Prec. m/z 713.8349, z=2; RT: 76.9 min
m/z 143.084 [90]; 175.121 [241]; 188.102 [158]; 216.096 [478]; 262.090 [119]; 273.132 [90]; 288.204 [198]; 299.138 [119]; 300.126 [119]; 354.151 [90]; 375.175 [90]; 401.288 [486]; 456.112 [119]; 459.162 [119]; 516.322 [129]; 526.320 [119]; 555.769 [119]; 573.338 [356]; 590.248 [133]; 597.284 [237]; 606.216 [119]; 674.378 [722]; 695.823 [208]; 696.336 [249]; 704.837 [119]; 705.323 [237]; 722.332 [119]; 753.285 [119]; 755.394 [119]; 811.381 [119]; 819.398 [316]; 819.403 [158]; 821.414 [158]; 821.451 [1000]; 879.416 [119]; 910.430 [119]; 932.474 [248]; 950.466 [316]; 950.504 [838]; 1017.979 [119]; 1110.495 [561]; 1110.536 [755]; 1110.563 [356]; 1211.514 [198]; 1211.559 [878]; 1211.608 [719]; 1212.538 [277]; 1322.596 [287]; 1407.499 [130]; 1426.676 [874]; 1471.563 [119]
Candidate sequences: {"NTTC[+57.0215]EFTGDILR": "near certain, 99%"}
Chemical formula: C59H95N17O22S
Precursor mass error: -0.4 ppm
Matched intensity: 60%
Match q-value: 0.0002
Protein match: Vacuolar proton pump subunit B (D915_004925, A0A4E0R6S5)
Residues: 89-100
Observed mass: 1425.655 Da
Order not fixed by the main ion series: N1-T2
Fragment annotation:
175.12 → y(1)
188.10 → a(2)
216.10 → b(2)
288.20 → y(2)
299.14 → b(3)-18
401.29 → y(3)
459.16 → b(4)-18
516.32 → y(4)
555.77 → y(9)(2+)
573.34 → y(5)
597.28 → y(10)-18(2+)
606.22 → b(5)
674.38 → y(6)
704.84 → precursor-18(2+)
705.32 → precursor-17(2+)
753.29 → b(6)
821.45 → y(7)
932.47 → y(8)-18
950.50 → y(8)
1110.54 → y(9)
1211.56 → y(10)
1426.68 → precursor

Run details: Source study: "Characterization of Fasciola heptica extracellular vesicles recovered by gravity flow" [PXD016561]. Source organism: Fasciola hepatica. Sample conditions: material: extracellular vesicles from excretory-secretory products; time: adult stage, 5 h culture; extract: gravity flow dialysis isolation. The proteins had been digested by trypsin.